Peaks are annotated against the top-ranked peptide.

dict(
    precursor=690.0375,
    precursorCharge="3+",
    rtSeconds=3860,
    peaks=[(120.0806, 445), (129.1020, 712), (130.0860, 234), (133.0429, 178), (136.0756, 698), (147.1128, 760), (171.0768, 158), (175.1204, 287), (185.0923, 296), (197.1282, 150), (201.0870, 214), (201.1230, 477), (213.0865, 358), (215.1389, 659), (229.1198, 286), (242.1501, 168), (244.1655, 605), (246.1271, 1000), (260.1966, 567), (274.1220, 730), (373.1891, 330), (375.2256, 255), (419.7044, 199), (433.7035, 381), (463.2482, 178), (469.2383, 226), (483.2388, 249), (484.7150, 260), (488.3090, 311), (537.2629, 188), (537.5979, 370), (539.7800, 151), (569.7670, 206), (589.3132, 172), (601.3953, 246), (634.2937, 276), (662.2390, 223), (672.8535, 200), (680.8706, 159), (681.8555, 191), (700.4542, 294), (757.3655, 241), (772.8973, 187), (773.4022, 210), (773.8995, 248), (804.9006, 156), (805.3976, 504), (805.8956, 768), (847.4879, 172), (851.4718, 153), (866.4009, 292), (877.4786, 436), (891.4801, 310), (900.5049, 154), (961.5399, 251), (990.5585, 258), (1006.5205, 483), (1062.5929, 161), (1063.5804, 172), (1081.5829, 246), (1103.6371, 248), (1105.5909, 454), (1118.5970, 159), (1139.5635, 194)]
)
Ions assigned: 129.1020 [y_1-18], 130.0860 [y_1-17], 136.0756 [immonium Y], 147.1128 [y_1], 201.1230 [a_2], 229.1198 [b_2], 244.1655 [y_2], 433.7035 [b_7^2+], 483.2388 [b_8^2+], 539.7800 [b_9^2+], 589.3132 [b_10^2+], 866.4009 [b_7], 891.4801 [y_7], 990.5585 [y_8], 1103.6371 [y_9]
Hits:
1. VEQKEDHVLVYIQ(+0.98)ELPK (85%)
Modifications: deamidation on Q13 | Formula: C94H150N22O30 | Calculated monoisotopic mass: 2067.0888 Da | Mass error: +0.9 ppm | Explained intensity: 28% | Cleavages seen: 7 of 16 | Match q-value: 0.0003 | Neutral mass: 2067.091 Da

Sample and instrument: Biological source: Dicentrarchus labrax. Sample conditions: material: blood serum. The peptides come from proteins digested with trypsin. Instrument = Orbitrap Exploris 480.